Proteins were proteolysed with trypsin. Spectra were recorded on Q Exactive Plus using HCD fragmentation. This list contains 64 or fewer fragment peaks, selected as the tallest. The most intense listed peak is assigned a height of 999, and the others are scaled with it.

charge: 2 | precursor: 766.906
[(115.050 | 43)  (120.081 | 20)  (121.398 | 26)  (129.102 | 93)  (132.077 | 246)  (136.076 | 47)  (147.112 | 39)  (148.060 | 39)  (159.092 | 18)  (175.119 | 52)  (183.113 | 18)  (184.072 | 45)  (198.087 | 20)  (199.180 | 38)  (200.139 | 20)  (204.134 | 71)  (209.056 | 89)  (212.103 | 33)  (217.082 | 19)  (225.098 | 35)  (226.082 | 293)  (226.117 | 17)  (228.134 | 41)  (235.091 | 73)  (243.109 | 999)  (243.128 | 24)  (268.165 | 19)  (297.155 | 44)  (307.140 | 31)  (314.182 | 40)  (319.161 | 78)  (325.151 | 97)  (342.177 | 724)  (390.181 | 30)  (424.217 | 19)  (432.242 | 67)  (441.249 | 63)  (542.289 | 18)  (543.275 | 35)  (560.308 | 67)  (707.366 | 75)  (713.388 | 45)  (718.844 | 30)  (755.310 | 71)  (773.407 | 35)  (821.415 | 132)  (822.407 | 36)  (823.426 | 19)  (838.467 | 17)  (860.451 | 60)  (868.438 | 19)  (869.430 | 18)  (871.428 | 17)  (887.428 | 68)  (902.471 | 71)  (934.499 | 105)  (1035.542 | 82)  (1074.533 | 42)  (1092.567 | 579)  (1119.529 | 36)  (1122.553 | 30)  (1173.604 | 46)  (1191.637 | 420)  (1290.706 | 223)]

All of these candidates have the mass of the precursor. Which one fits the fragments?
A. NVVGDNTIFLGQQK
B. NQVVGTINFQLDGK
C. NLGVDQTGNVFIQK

(B)

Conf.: high
Fragment ions: y1 at 147.112, y2 at 204.134, y3 at 319.161, y4 at 432.242, y5 at 560.308, y6 at 707.366, y7 at 821.415, y8 at 934.499, y9 at 1035.542, y10 at 1092.567, y11 at 1191.637, y12 at 1290.706, b2 at 243.109, b3 at 342.177, b4 at 441.249, y1-H2O at 129.102, y5-H2O at 542.289, y5-NH3 at 543.275, b2-H2O at 225.098, b2-NH3 at 226.082, b3-NH3 at 325.151, b4-NH3 at 424.217, a3 at 314.182, QV-CO internal at 200.139, QV internal at 228.134, imm. F at 120.081